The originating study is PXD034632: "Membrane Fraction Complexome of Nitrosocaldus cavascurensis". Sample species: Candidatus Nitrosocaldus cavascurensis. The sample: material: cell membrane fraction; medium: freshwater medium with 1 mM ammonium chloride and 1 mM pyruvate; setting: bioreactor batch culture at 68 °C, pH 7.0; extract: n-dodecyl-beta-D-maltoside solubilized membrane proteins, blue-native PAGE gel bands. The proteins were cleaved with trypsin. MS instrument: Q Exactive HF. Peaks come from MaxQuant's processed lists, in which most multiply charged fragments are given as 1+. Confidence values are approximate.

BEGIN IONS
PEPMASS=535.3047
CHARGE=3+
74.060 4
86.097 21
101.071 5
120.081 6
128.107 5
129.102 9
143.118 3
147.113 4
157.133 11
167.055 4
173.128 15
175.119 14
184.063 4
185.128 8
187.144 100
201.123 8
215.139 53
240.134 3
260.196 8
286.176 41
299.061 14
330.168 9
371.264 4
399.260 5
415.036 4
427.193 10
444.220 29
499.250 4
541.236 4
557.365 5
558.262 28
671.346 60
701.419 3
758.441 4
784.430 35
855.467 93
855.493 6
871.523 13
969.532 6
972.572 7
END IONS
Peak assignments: none
What it could be: no reliable match
Precursor neutral mass: 1602.892 Da